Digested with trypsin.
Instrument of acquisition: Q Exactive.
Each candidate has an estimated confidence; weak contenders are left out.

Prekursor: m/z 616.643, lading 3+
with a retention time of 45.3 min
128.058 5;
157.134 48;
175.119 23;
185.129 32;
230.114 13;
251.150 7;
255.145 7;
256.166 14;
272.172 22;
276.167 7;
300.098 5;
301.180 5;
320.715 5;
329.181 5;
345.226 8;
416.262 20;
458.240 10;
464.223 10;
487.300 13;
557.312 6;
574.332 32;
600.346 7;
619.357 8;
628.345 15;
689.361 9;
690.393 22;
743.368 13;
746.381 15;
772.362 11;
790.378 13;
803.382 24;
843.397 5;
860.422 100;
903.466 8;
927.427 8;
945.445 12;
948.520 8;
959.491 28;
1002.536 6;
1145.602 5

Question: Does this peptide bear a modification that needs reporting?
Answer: No modifications to list.

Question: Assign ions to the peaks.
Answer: y_10 = 860.422, a_2 = 157.134, b_2 = 185.129, y_6 = 574.332, y_11 = 959.491, y_1 = 175.119, y_4 = 416.262, y_8 = 746.381, b_3 = 256.166, int(SAA) = 230.114, y_5 = 487.300, b_9 = 790.378, b_9-H2O = 772.362, y_7 = 689.361, y_3 = 345.226, y_13 = 1145.602, y_10-NH3 = 843.397

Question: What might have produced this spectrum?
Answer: AIAAGDGFSVVGGGDSAAAVR
Estimated confidence: probable, 90%

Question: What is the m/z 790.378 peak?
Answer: The ion observed at m/z 790.378 is b_9. It represents the first 9 residues (AIAAGDGFS), charge 1+.